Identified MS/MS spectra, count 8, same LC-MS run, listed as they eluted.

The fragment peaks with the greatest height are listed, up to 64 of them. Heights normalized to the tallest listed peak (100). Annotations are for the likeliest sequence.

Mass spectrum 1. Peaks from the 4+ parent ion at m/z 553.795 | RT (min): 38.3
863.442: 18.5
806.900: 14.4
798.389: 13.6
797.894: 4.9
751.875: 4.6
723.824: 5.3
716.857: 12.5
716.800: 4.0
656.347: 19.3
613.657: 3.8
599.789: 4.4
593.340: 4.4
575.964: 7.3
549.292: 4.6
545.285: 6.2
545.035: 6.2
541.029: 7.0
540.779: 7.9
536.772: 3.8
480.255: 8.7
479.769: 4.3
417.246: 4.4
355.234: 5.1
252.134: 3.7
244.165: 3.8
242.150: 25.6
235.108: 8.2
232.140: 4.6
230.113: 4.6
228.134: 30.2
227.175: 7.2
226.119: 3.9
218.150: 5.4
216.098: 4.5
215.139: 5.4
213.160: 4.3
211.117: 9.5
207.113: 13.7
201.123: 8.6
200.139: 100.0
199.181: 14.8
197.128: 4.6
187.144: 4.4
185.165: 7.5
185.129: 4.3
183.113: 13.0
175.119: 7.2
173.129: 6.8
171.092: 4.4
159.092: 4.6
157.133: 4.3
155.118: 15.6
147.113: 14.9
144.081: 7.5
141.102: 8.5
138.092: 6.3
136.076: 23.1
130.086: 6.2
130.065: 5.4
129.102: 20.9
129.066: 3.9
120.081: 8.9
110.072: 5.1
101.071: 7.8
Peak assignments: 147.113 y1 | 218.150 y2 | 417.246 y4 | 479.769 y9++ | 751.875 y14++ | 228.134 b2 | 129.102 y1-H2O | 130.086 y1-NH3 | 201.123 y2-NH3 | 806.900 y15-H2O++ | 863.442 y16-H2O++ | 200.139 a2 | 549.292 p-H2O++++ | 242.150 IGA internal | 355.234 ILQ internal | 101.071 immonium Q
Call: NIGAILQTDQAEADKNIAQAK
Assignment confidence: probable

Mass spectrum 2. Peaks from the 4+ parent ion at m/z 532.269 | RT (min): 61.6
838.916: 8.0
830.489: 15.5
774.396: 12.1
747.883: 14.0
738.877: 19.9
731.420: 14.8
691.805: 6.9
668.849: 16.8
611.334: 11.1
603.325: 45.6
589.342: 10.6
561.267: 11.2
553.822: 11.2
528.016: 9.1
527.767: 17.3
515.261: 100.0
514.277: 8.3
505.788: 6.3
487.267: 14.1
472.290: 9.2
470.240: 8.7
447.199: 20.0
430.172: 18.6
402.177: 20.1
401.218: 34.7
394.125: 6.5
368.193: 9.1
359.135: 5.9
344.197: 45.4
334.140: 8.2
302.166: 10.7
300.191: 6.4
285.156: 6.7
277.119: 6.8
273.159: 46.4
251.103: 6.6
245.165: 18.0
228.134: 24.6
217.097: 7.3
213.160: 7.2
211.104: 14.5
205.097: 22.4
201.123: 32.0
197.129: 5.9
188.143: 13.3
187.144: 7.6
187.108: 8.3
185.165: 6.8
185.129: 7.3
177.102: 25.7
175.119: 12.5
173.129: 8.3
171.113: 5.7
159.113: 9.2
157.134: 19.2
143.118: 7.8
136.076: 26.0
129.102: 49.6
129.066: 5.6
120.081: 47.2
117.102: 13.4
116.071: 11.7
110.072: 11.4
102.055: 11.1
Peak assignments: 175.119 y1 | 603.325 y5 | 302.166 y5++ | 731.420 y6 | 830.489 y7 | 472.290 y8++ | 553.822 y9++ | 611.334 y10++ | 668.849 y11++ | 747.883 y13++ | 228.134 b2 | 285.156 b3 | 561.267 b5 | 738.877 y13-H2O++ | 774.396 y14-H2O++ | 838.916 y15-H2O++ | 527.767 p-H2O++++ | 528.016 p-NH3++++ | 334.140 GFE internal | 394.125 DDY internal | 102.055 immonium E | 120.081 immonium F | 136.076 immonium Y
Call: VQGFEAGTDDYIVKPFSPR
Assignment confidence: confident

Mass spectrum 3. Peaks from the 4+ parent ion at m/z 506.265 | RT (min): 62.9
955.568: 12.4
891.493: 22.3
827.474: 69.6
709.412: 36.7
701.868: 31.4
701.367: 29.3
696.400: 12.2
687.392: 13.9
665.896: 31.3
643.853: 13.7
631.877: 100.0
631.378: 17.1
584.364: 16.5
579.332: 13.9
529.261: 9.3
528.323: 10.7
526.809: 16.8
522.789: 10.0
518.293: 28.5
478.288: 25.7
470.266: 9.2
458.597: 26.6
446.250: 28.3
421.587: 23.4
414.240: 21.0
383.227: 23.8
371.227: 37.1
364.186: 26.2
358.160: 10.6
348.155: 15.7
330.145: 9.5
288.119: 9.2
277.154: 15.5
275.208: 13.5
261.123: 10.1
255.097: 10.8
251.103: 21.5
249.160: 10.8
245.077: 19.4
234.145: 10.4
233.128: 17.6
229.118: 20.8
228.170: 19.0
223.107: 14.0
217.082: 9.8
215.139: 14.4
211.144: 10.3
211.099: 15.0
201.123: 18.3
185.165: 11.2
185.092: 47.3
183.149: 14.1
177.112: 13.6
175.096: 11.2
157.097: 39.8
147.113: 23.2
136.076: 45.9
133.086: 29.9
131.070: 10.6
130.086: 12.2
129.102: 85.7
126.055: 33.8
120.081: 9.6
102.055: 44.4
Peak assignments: 147.113 y1 | 234.145 y2 | 518.293 y5 | 631.378 y6 | 891.493 y8 | 446.250 y8++ | 529.261 b5 | 129.102 y1-H2O | 130.086 y1-NH3 | 136.076 immonium Y
Call: GDKDLTTADTIPYLGNISK
Assignment confidence: probable

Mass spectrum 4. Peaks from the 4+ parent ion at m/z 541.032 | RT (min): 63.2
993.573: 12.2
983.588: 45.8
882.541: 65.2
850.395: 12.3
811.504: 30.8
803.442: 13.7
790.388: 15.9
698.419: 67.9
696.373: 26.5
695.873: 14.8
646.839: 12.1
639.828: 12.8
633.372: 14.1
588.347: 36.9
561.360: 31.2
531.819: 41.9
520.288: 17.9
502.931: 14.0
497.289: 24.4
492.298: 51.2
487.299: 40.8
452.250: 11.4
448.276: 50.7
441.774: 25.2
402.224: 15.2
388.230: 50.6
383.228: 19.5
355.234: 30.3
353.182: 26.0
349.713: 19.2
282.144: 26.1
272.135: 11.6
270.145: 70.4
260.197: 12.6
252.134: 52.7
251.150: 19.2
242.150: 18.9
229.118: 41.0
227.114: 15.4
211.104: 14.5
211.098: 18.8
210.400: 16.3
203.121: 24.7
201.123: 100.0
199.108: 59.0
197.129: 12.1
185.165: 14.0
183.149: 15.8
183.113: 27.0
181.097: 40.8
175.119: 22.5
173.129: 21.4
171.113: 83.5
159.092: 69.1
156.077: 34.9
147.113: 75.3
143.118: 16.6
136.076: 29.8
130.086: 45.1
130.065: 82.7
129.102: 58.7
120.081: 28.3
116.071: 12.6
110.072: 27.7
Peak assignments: 175.119 y1 | 388.230 y3 | 487.299 y4 | 588.347 y5 | 229.118 b2 | 272.135 y2-NH3 | 282.144 b3-H2O | 353.182 b4-H2O | 452.250 b5-H2O | 201.123 a2 | 242.150 VAA internal | 355.234 AAVL internal | 136.076 immonium Y | 159.092 immonium W
Call: EVAAVLGERPDYSWTVVNR
Assignment confidence: probable

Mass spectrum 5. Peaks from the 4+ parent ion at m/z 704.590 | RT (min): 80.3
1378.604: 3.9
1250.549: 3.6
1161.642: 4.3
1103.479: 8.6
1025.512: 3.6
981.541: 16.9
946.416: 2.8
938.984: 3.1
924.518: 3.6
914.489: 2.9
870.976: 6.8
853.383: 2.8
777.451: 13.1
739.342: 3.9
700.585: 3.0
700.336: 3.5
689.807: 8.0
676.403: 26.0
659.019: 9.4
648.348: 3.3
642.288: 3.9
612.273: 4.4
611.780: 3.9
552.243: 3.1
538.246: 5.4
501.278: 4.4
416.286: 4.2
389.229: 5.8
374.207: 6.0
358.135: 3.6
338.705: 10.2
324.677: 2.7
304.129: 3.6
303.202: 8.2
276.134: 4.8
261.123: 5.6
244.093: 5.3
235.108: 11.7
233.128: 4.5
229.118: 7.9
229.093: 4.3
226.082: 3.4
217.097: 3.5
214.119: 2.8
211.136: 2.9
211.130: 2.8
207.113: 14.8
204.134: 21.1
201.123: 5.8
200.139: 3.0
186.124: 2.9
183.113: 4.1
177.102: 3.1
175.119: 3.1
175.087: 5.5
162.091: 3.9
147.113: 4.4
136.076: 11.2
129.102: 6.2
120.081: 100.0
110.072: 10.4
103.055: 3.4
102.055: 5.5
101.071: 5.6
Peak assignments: 147.113 y1 | 204.134 y2 | 303.202 y3 | 416.286 y4 | 676.403 y6 | 338.705 y6++ | 777.451 y7 | 389.229 y7++ | 924.518 y8 | 981.541 y9 | 229.118 b2 | 642.288 b5 | 739.342 b6 | 1103.479 b9 | 552.243 b9++ | 1250.549 b10 | 1378.604 b11 | 689.807 b11++ | 853.383 b14++ | 946.416 b16++ | 129.102 y1-H2O | 186.124 y2-H2O | 201.123 a2 | 700.336 p-NH3++++ | 214.119 VN internal | 226.082 NE-H2O internal | 229.093 NN internal | 233.128 PY-CO internal | 244.093 NE internal | 261.123 PY internal | 276.134 FQ internal | 358.135 NNE internal | 374.207 PYL internal | 101.071 immonium Q | 102.055 immonium E | 110.072 immonium H | 120.081 immonium F | 136.076 immonium Y | 700.585 p-NH3++++ 13C
Call: LDEFHPSNYFQVNNEGFTPYLVGK
Assignment confidence: confident

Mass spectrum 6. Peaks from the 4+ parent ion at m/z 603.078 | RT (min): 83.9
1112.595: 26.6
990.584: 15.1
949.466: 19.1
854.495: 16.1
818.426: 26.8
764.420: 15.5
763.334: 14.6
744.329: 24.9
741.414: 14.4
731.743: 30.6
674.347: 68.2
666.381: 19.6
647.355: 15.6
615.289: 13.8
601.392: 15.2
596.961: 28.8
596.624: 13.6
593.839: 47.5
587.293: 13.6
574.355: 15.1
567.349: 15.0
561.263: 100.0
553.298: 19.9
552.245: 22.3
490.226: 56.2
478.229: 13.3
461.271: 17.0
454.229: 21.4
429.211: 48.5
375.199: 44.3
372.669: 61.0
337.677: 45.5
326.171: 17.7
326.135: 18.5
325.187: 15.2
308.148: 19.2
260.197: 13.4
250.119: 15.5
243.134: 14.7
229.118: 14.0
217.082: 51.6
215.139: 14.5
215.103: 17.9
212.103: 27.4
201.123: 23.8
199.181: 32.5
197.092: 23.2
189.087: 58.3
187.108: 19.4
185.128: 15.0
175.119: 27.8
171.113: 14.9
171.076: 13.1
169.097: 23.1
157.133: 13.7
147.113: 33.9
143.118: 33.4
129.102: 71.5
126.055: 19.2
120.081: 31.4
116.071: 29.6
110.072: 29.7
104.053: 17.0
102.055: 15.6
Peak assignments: 175.119 y1 | 375.199 y3 | 490.226 y4 | 561.263 y5 | 674.347 y6 | 337.677 y6++ | 1112.595 y10 | 764.420 y14++ | 731.743 y20+++ | 217.082 b2 | 189.087 a2 | 325.187 PNL internal | 326.171 PDL internal | 454.229 EPNL internal | 553.298 PNLEV internal | 666.381 PNLEVI internal | 102.055 immonium E
Call: SEPNLEVISSLKPDLIIADAER
Assignment confidence: probable

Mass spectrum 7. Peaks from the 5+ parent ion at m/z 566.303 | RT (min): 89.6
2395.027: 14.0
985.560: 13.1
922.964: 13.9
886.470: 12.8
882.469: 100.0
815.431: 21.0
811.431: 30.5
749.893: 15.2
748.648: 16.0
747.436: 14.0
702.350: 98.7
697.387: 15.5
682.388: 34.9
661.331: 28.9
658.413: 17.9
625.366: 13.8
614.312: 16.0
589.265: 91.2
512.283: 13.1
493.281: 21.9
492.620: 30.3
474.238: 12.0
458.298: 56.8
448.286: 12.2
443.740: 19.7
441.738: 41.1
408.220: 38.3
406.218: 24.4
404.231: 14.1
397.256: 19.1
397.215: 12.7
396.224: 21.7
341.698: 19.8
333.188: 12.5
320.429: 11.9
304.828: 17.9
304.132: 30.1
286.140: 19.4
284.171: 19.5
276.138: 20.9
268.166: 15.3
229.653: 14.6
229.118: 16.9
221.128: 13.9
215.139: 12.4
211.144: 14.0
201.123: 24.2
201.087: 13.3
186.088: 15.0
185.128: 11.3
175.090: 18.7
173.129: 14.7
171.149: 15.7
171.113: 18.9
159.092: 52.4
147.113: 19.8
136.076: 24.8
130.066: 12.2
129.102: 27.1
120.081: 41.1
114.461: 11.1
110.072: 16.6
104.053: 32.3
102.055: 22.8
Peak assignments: 147.113 y1 | 458.298 y4 | 229.653 y4++ | 658.413 y6 | 985.560 y9 | 493.281 y9++ | 747.436 y14++ | 404.231 b3 | 661.331 b6 | 129.102 y1-H2O | 268.166 PLG internal | 396.224 PLGQ internal | 102.055 immonium E | 104.053 immonium M | 120.081 immonium F | 159.092 immonium W
Call: KFQAGELDWAGMPLGQLPTESLPTLK
Assignment confidence: probable

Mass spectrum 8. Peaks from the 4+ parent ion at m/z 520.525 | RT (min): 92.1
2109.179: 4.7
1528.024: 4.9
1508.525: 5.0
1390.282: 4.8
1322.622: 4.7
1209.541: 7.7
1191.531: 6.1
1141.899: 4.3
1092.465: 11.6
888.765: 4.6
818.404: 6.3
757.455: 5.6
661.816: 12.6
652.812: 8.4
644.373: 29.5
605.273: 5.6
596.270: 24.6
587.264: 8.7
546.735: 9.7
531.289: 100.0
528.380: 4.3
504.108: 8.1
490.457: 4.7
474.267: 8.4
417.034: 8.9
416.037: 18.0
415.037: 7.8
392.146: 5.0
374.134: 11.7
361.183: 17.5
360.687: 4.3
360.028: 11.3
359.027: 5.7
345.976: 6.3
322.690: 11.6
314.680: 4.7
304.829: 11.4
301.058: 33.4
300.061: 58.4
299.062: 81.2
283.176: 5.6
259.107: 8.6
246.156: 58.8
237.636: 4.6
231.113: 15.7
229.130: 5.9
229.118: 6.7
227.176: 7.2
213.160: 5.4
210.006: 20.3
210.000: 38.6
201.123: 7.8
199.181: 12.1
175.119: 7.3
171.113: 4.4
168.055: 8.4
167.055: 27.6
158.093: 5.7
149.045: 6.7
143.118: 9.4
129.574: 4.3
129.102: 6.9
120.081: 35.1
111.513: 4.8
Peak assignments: 175.119 y1 | 246.156 y2 | 361.183 y3 | 474.267 y4 | 237.636 y4++ | 531.289 y5 | 644.373 y6 | 322.690 y6++ | 757.455 y7 | 392.146 b3 | 1209.541 b11 | 605.273 b11++ | 1322.622 b12 | 661.816 b12++ | 158.093 y1-NH3 | 229.130 y2-NH3 | 259.107 b2-H2O | 374.134 b3-H2O | 1092.465 b10-H2O | 546.735 b10-H2O++ | 1191.531 b11-H2O | 596.270 b11-H2O++ | 652.812 b12-H2O++ | 143.118 LG-CO internal | 171.113 LG internal | 199.181 LL-CO internal | 201.123 ID-CO internal | 213.160 VL internal | 227.176 LL internal | 229.118 ID internal | 283.176 PGK internal | 120.081 immonium F
Call: EFDPGKDSFSVLLLGIDAR
Assignment confidence: confident

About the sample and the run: Derived from Bacillus subtilis subsp. subtilis str. 168. Whole-cell crosslinking mass spectrometry maps protein-protein interactions in Bacillus subtilis. Cells were crosslinked in suspension with the cleavable crosslinker DSSO, lysed, and this dataset covers the cell debris (insoluble) proteome, digested, enriched and fractionated by strong cation exchange and peptide size exclusion chromatography. Interactions were used to validate AlphaFold-Multimer structural models. Recorded for this sample: strain: 168; material: cell debris (insoluble fraction); treatment: in-cell crosslinking with DSSO; fraction: SCX 4. The peptides result from digestion with trypsin. For these measurements the instrument was Q Exactive HF.